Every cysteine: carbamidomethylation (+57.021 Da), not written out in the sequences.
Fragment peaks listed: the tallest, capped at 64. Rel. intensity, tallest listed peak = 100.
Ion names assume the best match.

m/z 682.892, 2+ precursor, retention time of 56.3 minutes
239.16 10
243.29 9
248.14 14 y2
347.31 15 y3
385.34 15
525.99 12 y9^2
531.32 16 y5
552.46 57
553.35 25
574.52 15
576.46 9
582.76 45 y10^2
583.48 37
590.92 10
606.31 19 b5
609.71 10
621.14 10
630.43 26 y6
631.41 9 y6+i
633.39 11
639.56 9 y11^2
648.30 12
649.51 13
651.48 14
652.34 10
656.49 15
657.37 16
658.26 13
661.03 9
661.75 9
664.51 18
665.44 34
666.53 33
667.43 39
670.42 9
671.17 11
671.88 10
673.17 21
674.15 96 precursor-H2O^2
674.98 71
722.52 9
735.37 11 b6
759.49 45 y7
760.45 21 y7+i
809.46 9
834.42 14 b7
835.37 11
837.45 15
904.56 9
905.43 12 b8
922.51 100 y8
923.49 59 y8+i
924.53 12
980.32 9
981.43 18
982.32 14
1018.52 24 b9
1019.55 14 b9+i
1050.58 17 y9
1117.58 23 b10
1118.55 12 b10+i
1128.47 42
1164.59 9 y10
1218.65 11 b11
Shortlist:
  SLNKYEVAIVTK (confidence 99%)
Mods: none; Chemical formula: C62H105N15O19; Calculated mass: 1363.7711 Da; Measured neutral mass: 1363.769 Da; Order not shown by the fragments: none

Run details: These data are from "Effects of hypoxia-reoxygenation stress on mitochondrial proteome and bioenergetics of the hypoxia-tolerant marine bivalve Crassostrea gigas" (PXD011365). Source organism: Magallana gigas. Sample details: material: gill mitochondria; extract: phosphoprotein-enriched mitochondrial proteins. Protein digestion was performed with trypsin. The fragmentation method was CID. The fragment scans are low resolution (about ±0.5 m/z).